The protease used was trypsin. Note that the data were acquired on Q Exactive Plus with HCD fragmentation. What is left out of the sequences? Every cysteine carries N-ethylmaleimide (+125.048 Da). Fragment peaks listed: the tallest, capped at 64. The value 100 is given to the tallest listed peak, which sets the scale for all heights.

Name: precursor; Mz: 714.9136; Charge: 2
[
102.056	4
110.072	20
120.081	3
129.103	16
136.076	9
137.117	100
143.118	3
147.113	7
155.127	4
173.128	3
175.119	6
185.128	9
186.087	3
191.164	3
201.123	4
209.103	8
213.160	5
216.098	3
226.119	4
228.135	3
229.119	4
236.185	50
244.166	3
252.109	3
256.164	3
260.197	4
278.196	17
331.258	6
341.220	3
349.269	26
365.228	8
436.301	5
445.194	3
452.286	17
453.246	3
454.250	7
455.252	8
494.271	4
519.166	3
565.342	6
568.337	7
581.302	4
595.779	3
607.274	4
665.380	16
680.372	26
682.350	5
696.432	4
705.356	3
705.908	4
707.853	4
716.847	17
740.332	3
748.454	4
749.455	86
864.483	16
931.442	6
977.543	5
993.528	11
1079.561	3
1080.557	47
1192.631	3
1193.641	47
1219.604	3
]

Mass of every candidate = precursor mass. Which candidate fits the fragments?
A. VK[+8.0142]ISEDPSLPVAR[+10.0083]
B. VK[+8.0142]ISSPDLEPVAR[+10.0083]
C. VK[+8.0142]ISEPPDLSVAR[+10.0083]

Pick A, VK[+8.0142]ISEDPSLPVAR[+10.0083]. Ion matches (b and y): 15 for A, 11 for B and 11 for C.

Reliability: 0.99
Peak assignments:
- 185.128: y1
- 256.164: y2
- 452.286: y4
- 749.455: y7
- 864.483: y8
- 993.528: y9
- 1080.557: y10
- 1193.641: y11
- 665.380: y12^2
- 236.185: b2
- 349.269: b3
- 436.301: b4
- 565.342: b5
- 680.372: b6
- 977.543: b9
- 331.258: b3-H2O
- 705.908: precursor-H2O^2
- 173.128: internal IS-CO
- 201.123: internal IS
- 445.194: internal ISED
- 102.056: imm E